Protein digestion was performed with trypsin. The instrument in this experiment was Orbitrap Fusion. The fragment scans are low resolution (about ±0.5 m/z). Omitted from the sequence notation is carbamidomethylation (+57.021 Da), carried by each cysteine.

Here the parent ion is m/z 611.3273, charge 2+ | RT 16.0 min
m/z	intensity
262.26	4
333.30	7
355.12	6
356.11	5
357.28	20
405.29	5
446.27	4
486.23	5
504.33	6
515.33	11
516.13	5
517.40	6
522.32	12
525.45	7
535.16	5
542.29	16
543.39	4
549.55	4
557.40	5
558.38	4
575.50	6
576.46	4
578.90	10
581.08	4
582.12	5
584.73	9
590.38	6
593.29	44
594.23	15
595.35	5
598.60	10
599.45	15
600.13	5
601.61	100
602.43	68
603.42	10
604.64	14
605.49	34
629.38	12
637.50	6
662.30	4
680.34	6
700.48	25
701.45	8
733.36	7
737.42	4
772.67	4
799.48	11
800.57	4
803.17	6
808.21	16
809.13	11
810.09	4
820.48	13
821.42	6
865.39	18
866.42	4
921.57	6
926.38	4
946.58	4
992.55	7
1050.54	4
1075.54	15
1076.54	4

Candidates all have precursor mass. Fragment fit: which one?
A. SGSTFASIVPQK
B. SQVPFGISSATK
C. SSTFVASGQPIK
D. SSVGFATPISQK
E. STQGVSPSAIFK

Candidate C: SSTFVASGQPIK. Per candidate, the matched b and y ions number 3 for A, 3 for B, 12 for C, 3 for D and 3 for E.

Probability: 99%
Peak annotations: y3 at 357.28, y5 at 542.29, y6 at 629.38, y7 at 700.48, y8 at 799.48, y9 at 946.58, b5 at 522.32, b6 at 593.29, b7 at 680.34, b8 at 737.42, b9 at 865.39, b11 at 1075.54, y10-H2O^2+ at 515.33, b4-H2O at 405.29, b5-H2O at 504.33, b7-H2O at 662.30, y5 isotope at 543.39, b6 isotope at 594.23, y7 isotope at 701.45, y8 isotope at 800.57, b9 isotope at 866.42, b11 isotope at 1076.54